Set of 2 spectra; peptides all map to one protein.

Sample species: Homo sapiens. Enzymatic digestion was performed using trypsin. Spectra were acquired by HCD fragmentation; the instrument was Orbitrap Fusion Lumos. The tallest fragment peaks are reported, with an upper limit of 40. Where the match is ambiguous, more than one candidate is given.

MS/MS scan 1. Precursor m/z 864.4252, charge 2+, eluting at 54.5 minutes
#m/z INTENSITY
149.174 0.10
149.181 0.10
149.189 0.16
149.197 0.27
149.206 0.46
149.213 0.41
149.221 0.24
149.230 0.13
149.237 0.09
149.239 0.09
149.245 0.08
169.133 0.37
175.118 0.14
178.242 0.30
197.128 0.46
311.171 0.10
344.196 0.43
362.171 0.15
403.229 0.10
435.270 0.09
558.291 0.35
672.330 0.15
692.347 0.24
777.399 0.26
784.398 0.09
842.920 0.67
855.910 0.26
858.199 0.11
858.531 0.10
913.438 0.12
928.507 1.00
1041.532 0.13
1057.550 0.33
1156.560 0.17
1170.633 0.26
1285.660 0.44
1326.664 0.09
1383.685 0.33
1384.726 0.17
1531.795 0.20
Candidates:
  (carb)-MGIGGLDKEFSDIFR	strong, 85%
Labelled peaks: 1383.685 [y12], 777.399 [y14++], 855.910 [prec-NH3++], 692.347 [y12++], 1156.560 [y9], 175.118 [y1], 1041.532 [y8], 913.438 [y7], 1326.664 [y11], 784.398 [y6], 435.270 [y3]

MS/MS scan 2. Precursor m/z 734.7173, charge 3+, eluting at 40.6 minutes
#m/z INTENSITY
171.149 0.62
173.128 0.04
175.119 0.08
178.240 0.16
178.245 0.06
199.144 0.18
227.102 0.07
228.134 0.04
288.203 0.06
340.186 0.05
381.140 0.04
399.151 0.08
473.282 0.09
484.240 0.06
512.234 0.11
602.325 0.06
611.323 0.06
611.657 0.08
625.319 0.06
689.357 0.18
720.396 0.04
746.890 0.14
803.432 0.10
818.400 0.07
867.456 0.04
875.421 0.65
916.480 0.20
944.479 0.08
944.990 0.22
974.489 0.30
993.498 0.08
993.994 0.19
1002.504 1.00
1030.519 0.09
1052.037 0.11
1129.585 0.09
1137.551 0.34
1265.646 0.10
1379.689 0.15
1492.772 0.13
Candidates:
  VVN(deam)GPEILNKYVGESEANIR	very strong, 99%
Labelled peaks: 1002.504 [y18++], 875.421 [y8], 171.149 [a2], 1137.551 [y10], 974.489 [y9], 944.990 [y17++], 916.480 [y16++], 993.994 [y18-NH3++], 199.144 [b2], 689.357 [y6], 1379.689 [y12], 746.890 [y13++], 1492.772 [y13], 1052.037 [y19++], 803.432 [y14++], 1265.646 [y11], 473.282 [y4], 175.119 [y1], 993.498 [y18-H2O++], 399.151 [int. N(deam)GPE], 227.102 [int. PE], 818.400 [y7], 288.203 [y2], 602.325 [y5], 340.186 [int. PEI], 228.134 [int. LN]

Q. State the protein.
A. Vesicle-fusing ATPase (NSF, P46459).

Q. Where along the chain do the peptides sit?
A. MGIGGLDKEFSDIFR (218-232), VVNGPEILNKYVGESEANIR (284-303).

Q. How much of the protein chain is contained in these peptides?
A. Residue count: 35 covered of 744 total (5%).